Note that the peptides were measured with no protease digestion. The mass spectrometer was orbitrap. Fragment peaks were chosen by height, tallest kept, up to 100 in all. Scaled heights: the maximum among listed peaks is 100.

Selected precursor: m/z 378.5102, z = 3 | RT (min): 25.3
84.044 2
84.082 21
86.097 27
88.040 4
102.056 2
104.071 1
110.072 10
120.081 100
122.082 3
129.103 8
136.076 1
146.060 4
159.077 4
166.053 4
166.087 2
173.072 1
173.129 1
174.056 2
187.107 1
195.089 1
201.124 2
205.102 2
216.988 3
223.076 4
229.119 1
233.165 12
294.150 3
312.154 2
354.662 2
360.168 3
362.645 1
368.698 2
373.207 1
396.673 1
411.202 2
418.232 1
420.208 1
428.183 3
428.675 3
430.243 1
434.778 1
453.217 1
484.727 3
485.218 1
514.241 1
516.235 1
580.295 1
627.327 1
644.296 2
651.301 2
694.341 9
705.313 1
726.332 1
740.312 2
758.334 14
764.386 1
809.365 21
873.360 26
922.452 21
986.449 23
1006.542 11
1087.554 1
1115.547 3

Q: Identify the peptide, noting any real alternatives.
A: FLDNQRHGM(ox) 0.99

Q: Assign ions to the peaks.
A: [(84.04, "imm Q-NH3"), (86.10, "imm L/I"), (88.04, "imm D"), (102.06, "y1-CH4SO"), (110.07, "imm H"), (120.08, "imm F"), (159.08, "y2-CH4SO"), (166.05, "y1"), (195.09, "internal HG"), (201.12, "internal LD-CO"), (223.08, "y2"), (229.12, "internal LD"), (233.17, "a2"), (428.18, "y7-H2O²⁺"), (428.68, "y7-NH3²⁺"), (484.73, "y8-H2O²⁺"), (485.22, "y8-NH3²⁺"), (516.24, "y4"), (580.30, "y5-CH4SO"), (644.30, "y5"), (694.34, "y6-CH4SO"), (758.33, "y6"), (809.37, "y7-CH4SO"), (873.36, "y7"), (922.45, "y8-CH4SO"), (986.45, "y8")]

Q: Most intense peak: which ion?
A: What appears at m/z 120.081 is imm F, namely the immonium ion of phenylalanine.

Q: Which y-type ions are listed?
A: y1, y2, y4, y5, y6, y7 and y8.

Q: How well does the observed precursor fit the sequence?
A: Error +0.3 ppm vs. calculated m/z 378.5101.

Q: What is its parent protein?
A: Serine/threonine-protein kinase N2 (PKN2, Q16513), residues 454 to 462.